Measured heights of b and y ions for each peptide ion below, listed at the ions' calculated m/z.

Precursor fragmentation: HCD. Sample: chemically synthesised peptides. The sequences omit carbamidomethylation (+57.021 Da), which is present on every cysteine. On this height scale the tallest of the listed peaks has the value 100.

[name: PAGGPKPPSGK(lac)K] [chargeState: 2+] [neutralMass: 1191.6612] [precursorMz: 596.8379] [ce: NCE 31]
ProductMz|int|Annotation
147.113|56.1|y1
169.097|39.3|b2
226.119|13.1|b3
283.140|22.4|b4
303.174|1.3|b7 2+
347.229|4.4|y2
380.193|9.3|b5
404.250|6.6|y3
455.771|6.1|y8 2+
484.282|22.5|y9 2+
508.288|36.7|b6
512.793|75.7|y10 2+
523.785|10.1|b11 2+
548.311|72.0|y11 2+
588.335|32.2|y5
605.341|8.4|b7
685.388|100.0|y6
702.393|0.6|b8
789.425|3.3|b9
813.483|8.5|y7
846.447|1.7|b10
910.536|29.0|y8
1024.579|20.3|y10
1046.563|24.4|b11
1095.616|10.1|y11

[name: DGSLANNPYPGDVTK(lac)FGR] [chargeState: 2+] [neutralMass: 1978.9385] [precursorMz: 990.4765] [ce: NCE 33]
ProductMz|int|Annotation
175.119|14.3|y1
232.140|12.7|y2
260.088|19.1|b3
373.172|7.4|b4
379.209|9.7|y3
444.209|7.2|b5
524.775|6.8|y9 2+
579.325|6.7|y4
680.373|10.1|y5
779.441|17.5|y6
951.489|8.3|y8
1048.542|100.0|y9
1211.605|12.8|y10
1308.658|58.5|y11
1422.701|10.2|y12
1536.744|10.1|y13

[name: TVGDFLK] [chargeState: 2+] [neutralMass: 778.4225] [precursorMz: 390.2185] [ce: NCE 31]
ProductMz|int|Annotation
147.113|20.2|y1
201.123|22.5|b2
258.145|0.5|b3
260.197|12.7|y2
339.695|2.0|y6 2+
373.172|4.5|b4
407.265|13.7|y3
520.240|0.2|b5
522.292|2.5|y4
579.314|100.0|y5
633.324|0.4|b6
678.382|13.1|y6

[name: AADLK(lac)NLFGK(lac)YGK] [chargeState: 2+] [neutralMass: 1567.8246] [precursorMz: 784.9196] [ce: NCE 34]
ProductMz|int|Annotation
143.081|27.8|b2
147.113|45.3|y1
204.134|33.9|y2
258.108|95.1|b3
367.198|52.8|y3
371.193|11.3|b4
567.314|6.6|y4
624.335|37.3|y5
771.404|41.2|y6
884.488|23.5|y7
998.531|54.3|y8
1198.647|9.1|y9
1202.642|100.0|b10

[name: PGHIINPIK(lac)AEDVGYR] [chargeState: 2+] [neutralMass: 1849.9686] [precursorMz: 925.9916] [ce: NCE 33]
ProductMz|int|Annotation
175.119|92.7|y1
292.140|62.5|b3
338.182|26.2|y2
405.224|46.5|b4
494.272|18.6|y4
518.309|26.0|b5
609.299|23.6|y5
632.352|25.8|b6
1009.495|20.6|y8
1219.632|100.0|y10
1333.675|44.6|y11
1446.759|52.0|y12